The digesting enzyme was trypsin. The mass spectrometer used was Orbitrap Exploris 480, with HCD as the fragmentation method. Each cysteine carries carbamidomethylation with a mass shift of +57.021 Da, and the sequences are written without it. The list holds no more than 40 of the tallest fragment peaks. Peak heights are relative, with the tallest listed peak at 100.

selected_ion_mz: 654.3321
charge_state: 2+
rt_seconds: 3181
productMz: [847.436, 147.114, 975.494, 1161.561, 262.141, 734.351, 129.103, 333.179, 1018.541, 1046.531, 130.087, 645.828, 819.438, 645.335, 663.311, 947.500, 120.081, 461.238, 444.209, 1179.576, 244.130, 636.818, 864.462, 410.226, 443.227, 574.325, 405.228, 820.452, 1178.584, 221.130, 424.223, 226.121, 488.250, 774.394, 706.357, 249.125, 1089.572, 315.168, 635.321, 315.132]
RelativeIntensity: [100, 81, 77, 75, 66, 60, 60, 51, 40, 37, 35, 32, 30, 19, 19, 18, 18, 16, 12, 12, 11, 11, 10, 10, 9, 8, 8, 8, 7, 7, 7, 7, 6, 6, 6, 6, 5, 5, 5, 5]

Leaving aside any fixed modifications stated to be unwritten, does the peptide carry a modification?
Negative.

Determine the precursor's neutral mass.
1306.650 Da, from (m/z − 1.00728) × 2.

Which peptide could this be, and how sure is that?
FTREEALQADK (near certain)

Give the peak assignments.
120.08 imm(F)
129.10 y1-H2O
130.09 y1-NH3
147.11 y1
221.13 a2
244.13 y2-H2O
249.13 b2
262.14 y2
315.13 int(QAD)
315.17 y3-H2O
333.18 y3
405.23 b3
424.22 b7^2
443.23 y4-H2O
444.21 y4-NH3
461.24 y4
488.25 b8^2
574.33 y5
635.32 a5
645.34 precursor-H2O^2
645.83 precursor-NH3^2
663.31 b5
706.36 a6
734.35 b6
819.44 a7
847.44 b7
947.50 a8
975.49 b8
1018.54 a9
1046.53 b9
1161.56 b10

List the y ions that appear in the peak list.
y1, y2, y3, y4 and y5.

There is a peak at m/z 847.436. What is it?
m/z 847.436 is assigned as b7, that is, the first 7 residues (FTREEAL), charge 1+.